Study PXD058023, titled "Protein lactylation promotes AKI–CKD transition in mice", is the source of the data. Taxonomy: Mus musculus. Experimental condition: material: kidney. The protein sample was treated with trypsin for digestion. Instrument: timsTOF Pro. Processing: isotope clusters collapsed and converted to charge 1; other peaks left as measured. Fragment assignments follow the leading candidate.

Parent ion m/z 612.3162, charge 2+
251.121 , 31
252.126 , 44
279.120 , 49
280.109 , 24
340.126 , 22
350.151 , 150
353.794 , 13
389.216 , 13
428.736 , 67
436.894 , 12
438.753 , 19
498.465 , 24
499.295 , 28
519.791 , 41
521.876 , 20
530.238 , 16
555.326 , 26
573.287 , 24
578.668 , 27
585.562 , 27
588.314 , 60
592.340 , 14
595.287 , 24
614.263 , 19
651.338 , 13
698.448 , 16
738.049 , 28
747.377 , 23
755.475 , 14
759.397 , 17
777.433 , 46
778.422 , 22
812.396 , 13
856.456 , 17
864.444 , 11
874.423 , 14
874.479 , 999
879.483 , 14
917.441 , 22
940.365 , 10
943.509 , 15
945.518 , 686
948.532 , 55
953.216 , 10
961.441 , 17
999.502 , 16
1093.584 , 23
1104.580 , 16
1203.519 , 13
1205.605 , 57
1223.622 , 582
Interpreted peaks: {"y5": 777.43, "y5^2": 389.22, "y6 +P": 874.48, "y7 +A": 945.52, "b2 +MF": 279.12, "b3 +A": 350.15, "y6-18": 856.46, "y6-18^2": 428.74, "b5-18": 530.24, "a2": 251.12, "precursor": 1223.62}
First choice: MFAPTK(+86.04)TWR (prob. 0.30)
Precursor neutral mass: 1222.618 Da